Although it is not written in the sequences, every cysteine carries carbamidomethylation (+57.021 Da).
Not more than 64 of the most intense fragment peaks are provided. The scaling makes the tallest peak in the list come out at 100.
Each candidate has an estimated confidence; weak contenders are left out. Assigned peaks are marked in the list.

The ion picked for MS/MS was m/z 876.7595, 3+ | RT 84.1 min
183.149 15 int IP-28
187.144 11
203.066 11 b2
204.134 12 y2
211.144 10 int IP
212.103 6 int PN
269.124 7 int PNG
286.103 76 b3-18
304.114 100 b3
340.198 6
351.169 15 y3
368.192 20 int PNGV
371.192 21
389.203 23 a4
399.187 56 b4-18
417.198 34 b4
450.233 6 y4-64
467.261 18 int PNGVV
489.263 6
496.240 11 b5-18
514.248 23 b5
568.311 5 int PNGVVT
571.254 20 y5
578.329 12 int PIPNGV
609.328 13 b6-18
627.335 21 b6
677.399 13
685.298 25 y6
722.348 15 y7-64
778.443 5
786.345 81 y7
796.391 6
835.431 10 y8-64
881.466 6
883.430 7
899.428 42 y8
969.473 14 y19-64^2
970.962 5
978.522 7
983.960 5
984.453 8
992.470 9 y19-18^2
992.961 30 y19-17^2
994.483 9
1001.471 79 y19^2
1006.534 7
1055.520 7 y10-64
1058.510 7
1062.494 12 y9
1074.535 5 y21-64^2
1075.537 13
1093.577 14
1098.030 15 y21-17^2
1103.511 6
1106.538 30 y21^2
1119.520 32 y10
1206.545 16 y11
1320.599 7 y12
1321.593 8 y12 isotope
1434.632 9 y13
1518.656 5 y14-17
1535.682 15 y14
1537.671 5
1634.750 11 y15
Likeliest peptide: SDTIPIPNGVVTNNSGYITNGYM[Oxidation]GK, 99%
Mods: oxidation on M23
Elemental formula: C113H178N30O40S
Source protein: FMR1-interacting protein NUFIP2 (NUFIP2, Q7Z417)
Observed mass: 2627.257 Da
Order not shown by the fragments: S1-D2, P7-V10, G21-Y22, G24-K25

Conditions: The biological material was derived from Homo sapiens. Conditions of this sample: strain: U2OS; treatment: untreated; time: 0 h; extract: His10-SUMO-2 conjugate purification (denaturing). The digest was prepared with trypsin. Tandem mass spectra were obtained by HCD.